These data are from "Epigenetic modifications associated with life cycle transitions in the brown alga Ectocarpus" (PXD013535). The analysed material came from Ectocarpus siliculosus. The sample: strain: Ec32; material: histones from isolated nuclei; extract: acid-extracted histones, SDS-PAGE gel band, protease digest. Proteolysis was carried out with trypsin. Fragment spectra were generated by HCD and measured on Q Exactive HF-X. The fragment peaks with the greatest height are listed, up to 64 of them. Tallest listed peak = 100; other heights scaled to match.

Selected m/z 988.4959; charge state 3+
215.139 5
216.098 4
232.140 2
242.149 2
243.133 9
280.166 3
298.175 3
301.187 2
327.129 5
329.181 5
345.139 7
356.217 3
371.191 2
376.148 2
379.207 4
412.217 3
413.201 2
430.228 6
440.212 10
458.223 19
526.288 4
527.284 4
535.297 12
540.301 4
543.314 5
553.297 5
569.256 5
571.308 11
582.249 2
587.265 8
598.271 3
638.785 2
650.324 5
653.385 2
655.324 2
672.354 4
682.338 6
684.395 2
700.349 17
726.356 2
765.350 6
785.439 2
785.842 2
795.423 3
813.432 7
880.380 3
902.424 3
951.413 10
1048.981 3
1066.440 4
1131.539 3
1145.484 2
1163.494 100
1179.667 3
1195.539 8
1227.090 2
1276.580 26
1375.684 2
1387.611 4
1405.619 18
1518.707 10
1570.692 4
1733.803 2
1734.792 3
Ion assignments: b2 = 215.139, y9^2 = 598.271, y5 = 726.356, y12^2 = 785.842, y17^2 = 1048.981, y9-CH4SO = 1131.539, y9 = 1195.539, y12 = 1570.692
Best candidate: TIPTVLEIPSKDVPYDPEQDYIM[+15.9949]QR
Confidence in the match: low
Next best: none found
Observed mass: 2962.466 Da